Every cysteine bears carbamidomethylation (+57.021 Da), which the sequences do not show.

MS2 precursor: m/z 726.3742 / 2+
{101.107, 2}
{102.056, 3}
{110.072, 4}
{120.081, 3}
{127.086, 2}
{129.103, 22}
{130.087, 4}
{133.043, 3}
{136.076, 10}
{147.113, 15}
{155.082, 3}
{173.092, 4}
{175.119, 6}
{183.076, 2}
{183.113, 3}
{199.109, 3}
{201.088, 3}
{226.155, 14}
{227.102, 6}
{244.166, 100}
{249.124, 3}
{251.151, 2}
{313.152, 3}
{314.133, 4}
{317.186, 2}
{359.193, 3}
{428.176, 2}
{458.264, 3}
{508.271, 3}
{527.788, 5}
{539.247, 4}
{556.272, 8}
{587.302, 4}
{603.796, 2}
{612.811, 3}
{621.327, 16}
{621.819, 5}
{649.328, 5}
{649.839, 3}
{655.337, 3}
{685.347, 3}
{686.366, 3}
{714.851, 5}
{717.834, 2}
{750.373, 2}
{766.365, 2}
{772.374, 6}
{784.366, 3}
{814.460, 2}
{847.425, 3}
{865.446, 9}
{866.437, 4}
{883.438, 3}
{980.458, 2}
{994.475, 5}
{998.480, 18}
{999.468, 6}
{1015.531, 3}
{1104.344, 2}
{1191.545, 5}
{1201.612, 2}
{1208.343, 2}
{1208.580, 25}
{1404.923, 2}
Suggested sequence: (-17.03)-QVPESNKVEVDPK - confident, 99%
Formula: C63H102N16O23 | Calculated monoisotopic mass: 1450.7304 Da | Matched intensity: 67% | Backbone bonds with an ion: 9 of 12 | Observed mass: 1450.734 Da | Order taken from the database: Q1-V2, P3-E4, S5-N6
Peaks accounted for: 244.166 -> y2, 1208.580 -> b11, 129.103 -> y1-H2O, 621.327 -> y11^2+, 147.113 -> y1, 226.155 -> y2-H2O, 865.446 -> b8, 556.272 -> int. PESNK, 227.102 -> int. PE, 994.475 -> b9, 1191.545 -> b11-NH3, 314.133 -> int. PES, 587.302 -> y5, 130.087 -> y1-NH3, 359.193 -> y3, 847.425 -> b8-H2O, 183.113 -> a2, 199.109 -> int. PE-CO, 612.811 -> y11-NH3^2+, 686.366 -> y6, 458.264 -> y4, 102.056 -> imm. E, 655.337 -> int. PESNKV, 508.271 -> y9^2+, 1015.531 -> y9, 814.460 -> y7, 766.365 -> b7, 428.176 -> int. PESN, 101.107 -> imm. K

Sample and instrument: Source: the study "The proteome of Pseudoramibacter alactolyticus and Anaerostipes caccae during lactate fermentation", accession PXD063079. Species listed for the study: Anaerostipes caccae and Pseudoramibacter alactolyticus. Recorded for this sample: material: cells; time: mid-exponential phase. Peptides were generated by digestion with trypsin. Fragmentation was carried out by HCD, with Q Exactive as the instrument.